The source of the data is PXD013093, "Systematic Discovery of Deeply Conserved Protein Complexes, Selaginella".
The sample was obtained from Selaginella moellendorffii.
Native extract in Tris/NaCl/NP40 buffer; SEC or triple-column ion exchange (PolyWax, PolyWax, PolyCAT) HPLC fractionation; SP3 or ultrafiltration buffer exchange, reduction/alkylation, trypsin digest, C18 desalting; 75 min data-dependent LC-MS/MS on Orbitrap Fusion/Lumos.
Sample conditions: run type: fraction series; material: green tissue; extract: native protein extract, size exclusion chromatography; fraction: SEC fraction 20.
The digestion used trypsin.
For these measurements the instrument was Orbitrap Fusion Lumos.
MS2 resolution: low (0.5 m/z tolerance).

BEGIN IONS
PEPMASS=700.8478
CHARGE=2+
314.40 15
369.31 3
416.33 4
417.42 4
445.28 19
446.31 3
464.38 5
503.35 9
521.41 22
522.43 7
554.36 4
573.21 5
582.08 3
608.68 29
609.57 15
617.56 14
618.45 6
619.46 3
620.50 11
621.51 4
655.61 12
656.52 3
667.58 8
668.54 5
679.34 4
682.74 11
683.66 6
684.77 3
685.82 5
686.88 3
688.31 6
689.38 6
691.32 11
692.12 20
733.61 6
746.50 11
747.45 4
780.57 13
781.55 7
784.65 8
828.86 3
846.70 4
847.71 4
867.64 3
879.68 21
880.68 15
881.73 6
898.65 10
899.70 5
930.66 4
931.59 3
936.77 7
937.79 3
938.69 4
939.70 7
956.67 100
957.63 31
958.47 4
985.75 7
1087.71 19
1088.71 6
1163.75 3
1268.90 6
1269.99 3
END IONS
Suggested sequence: SILMPLENSPWN
Posterior probability: 0.50
Close rivals: SILMPIENSPWN (confidence 0.50)
Mass alone cannot separate the I and L versions.
Fragment ions for the first candidate: 956.67: y8, 957.63: y8 isotope, 692.12: precursor-H2O^2, 1087.71: y9, 314.40: b3, 617.56: y5, 655.61: b6, 746.50: y6, 898.65: b8, 503.35: y4, 784.65: b7, 985.75: b9, 939.70: y8-NH3, 1268.90: b11, 618.45: y5 isotope, 1088.71: y9 isotope, 899.70: b8 isotope, 747.45: y6 isotope, 416.33: y3, 938.69: y8-H2O, 656.52: b6 isotope, 1269.99: b11 isotope